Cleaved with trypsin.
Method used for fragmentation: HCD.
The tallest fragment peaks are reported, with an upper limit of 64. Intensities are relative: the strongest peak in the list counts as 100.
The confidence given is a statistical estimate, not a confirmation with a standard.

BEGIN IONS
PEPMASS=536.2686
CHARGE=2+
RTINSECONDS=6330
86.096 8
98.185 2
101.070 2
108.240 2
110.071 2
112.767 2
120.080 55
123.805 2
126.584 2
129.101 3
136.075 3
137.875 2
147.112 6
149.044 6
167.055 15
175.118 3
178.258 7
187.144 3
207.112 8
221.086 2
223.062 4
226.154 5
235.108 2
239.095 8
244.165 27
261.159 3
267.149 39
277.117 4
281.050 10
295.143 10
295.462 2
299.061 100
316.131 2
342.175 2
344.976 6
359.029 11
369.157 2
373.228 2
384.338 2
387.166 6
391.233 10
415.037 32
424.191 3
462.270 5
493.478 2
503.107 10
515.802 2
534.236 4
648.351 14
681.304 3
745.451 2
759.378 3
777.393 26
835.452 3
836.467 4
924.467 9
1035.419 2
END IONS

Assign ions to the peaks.
147.112 [y1]; 244.165 [y2]; 391.233 [y3]; 462.270 [y4]; 648.351 [y5]; 777.393 [y6]; 924.467 [y7]; 295.143 [b2]; 424.191 [b3]; 681.304 [b5]; 129.101 [y1-H2O]; 226.154 [y2-H2O]; 759.378 [y6-H2O]; 267.149 [a2]; 277.117 [FE internal]; 316.131 [EW internal]; 369.157 [EWA-H2O internal]; 387.166 [EWA internal]; 534.236 [FEWA internal]; 120.080 [immonium F]

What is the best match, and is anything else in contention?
{"FFEWAFPK": "near certain, 99%"}

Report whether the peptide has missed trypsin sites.
The peptide contains none.

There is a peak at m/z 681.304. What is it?
That peak, m/z 681.304, is b5: the first 5 residues (FFEWA), charge 1+.